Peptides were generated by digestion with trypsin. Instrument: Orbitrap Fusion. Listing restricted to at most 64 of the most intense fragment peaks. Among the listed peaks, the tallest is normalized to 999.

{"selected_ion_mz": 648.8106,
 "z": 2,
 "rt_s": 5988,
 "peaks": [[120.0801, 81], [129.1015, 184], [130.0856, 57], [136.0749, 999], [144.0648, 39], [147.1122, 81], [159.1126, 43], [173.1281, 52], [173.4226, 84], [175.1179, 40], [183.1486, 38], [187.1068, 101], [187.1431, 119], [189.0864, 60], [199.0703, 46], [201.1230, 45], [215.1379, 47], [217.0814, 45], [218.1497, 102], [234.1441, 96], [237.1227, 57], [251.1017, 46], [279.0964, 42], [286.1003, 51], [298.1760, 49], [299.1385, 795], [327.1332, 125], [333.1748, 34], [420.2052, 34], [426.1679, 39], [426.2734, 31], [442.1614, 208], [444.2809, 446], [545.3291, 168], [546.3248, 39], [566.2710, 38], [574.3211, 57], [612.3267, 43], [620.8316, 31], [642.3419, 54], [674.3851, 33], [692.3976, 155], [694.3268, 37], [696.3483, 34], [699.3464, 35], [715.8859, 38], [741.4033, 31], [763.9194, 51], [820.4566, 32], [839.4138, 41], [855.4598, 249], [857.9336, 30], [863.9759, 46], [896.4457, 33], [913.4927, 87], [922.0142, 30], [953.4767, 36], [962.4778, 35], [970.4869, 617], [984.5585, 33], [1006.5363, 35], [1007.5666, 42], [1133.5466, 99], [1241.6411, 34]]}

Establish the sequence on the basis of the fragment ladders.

The precursor is at m/z 648.8106, its charge is 2+, and its neutral mass is 1295.607 Da.

From a start of water plus a proton (19.018), the y ions read from the C-terminal end:
y1 147.1122: +128.0944 = K
y2 234.1441: +87.0319 = S
y4 444.2809: +210.1368 = a gap that may be L/I + P (this step gives no order)
y5 545.3291: +101.0482 = T
y6 692.3976: +147.0685 = F
y7 855.4598: +163.0622 = Y
y8 970.4869: +115.0271 = D
y9 1133.5466: +163.0597 = Y
Gap from the last y ion to MH+: 163.07 = Y

b series, reading in from the N-terminus, initial value a proton (1.007):
b2 327.1332: +326.1259 = a mass that would fit Y + Y
b3 442.1614: +115.0282 = D

So far the sequence reads YYDYFT<210.1368>SK, with masses in place of the unread parts.

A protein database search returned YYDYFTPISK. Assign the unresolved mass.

PI accounts for the 210.1368 gap (calc. 210.137).
Peptide mass: 1295.607 Da (calculated).

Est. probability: 0.99
What each peak is: 120.0801 [imm F], 129.1015 [y1-H2O+], 130.0856 [y1-NH3+], 136.0749 [imm Y], 147.1122 [y1+], 173.1281 [internal-IS-CO], 201.1230 [internal-IS], 234.1441 [y2+], 251.1017 [internal-YD-CO], 279.0964 [internal-YD], 298.1760 [internal-PIS], 299.1385 [a2+], 327.1332 [b2+], 426.1679 [internal-DYF], 426.2734 [y4-H2O+], 442.1614 [b3+], 444.2809 [y4+], 545.3291 [y5+], 674.3851 [y6-H2O+], 692.3976 [y6+], 855.4598 [y7+], 970.4869 [y8+], 1133.5466 [y9+]